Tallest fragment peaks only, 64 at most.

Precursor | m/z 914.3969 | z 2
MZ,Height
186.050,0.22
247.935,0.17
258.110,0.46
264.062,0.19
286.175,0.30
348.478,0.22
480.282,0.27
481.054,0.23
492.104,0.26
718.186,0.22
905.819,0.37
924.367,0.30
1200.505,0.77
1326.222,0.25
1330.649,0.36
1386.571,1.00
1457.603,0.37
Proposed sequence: GAEIADAFEDDMFGPSR
Probability correct: 90%
Modified residues: none | Calculated monoisotopic mass: 1826.7781 Da | Precursor mass error: +0.6 ppm | Bond coverage: 4 of 16 | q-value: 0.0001 | Protein match: Uncharacterized protein LOC113496264 isoform X1 (LOC113496264, A0A7E5VSG6) | Precursor neutral mass: 1826.779 Da | Order not shown by the fragments: G1-E3, D6-A7, F8-R17
Annotation: 258.110 b3, 1200.505 y10, 1386.571 y12, 1457.603 y13

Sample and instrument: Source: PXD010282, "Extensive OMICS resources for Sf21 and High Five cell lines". Species in the dataset: Spodoptera frugiperda and Trichoplusia ni. Conditions of this sample: strain: High Five; material: cells; extract: tryptic peptides, high pH reversed-phase prefractionated; method: MaxQuant Andromeda peak list, HCD FTMS. Digestion protease: trypsin. Processing: isotope clusters collapsed and converted to charge 1; other peaks left as measured.